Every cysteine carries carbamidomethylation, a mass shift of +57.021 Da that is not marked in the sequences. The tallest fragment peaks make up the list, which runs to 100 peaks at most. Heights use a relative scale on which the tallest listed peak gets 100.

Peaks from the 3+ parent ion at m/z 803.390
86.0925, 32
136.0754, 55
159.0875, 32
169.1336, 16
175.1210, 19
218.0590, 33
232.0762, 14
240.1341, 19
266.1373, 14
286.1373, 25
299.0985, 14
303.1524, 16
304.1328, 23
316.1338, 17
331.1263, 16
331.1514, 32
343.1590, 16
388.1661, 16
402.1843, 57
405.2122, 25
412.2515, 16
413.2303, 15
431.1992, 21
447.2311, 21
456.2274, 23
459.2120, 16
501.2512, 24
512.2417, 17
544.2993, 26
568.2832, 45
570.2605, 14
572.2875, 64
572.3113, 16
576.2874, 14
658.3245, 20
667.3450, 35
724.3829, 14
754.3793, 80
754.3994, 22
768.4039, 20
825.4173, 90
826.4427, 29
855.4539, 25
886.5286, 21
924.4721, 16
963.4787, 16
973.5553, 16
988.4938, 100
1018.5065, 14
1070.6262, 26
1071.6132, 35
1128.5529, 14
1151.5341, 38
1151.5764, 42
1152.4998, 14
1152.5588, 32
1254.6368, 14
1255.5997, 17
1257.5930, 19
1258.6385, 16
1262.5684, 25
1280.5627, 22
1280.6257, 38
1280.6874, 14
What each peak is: 175.1210 is y1 +R, 405.2122 is y3 +TE, 568.2832 is y4 +Y, 667.3450 is y5 +V, 754.3793 is y6 +S, 825.4173 is y7 +A, 988.4938 is y8 +Y, 1151.5341 is y9 +Y, 576.2874 is y9^2+, 1280.5627 is y10 +E, 218.0590 is b2 +CG, 331.1514 is b3 +I, 402.1843 is b4 +A, 501.2512 is b5 +V, 572.2875 is b6 +A, 768.4039 is b8 +PV, 855.4539 is b9 +S, 1128.5529 is b11 +SW, 1257.5930 is b12 +E, 1262.5684 is y10-H2O, 924.4721 is b10-H2O, 303.1524 is a3, 544.2993 is a6, 316.1338 is int(WE), 136.0754 is imm(Y)
Peptide matches: {"CGIAVAPVSSWEYYASVYTER": 0.99}
Backbone bonds with an ion: 16 of 20 | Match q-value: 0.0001 | Source protein: Prolyl endopeptidase FAP (FAP, Q12884) | Location: 643-663 | Protein's organism: Homo sapiens | Measured neutral mass: 2407.148 Da | Order not fixed by the main ion series: C1-G2, P7-V8, S10-W11, T19-E20

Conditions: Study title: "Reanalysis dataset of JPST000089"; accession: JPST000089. Species: Homo sapiens. The protease here was trypsin. Instrument: TripleTOF 5600.